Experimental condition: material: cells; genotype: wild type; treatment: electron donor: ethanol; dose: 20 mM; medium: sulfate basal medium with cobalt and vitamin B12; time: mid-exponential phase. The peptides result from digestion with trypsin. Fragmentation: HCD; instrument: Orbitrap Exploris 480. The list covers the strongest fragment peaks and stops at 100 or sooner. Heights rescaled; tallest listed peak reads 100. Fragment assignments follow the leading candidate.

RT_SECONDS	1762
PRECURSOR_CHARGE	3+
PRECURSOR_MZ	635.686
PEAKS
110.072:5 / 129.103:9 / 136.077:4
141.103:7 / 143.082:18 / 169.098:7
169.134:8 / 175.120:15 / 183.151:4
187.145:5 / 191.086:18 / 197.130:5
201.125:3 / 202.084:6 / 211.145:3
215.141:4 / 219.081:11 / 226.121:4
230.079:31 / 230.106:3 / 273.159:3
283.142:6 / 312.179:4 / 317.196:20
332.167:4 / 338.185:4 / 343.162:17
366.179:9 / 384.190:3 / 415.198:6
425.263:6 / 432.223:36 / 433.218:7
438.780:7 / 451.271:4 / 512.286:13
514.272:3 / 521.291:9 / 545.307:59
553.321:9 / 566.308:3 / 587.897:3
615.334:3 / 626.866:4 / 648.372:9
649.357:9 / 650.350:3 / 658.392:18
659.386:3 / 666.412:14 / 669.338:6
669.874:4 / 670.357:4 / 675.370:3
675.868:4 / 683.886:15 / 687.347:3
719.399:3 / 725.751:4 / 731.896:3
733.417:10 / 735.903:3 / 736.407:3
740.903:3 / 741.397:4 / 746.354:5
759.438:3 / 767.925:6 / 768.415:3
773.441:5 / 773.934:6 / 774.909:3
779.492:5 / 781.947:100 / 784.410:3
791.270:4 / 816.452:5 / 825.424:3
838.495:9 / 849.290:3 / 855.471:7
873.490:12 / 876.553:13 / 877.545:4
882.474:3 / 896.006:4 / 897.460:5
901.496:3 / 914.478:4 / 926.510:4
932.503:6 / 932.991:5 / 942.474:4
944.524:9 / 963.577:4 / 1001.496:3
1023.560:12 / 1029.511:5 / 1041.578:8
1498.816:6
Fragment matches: none
Call: unassigned
Precursor neutral mass: 1904.036 Da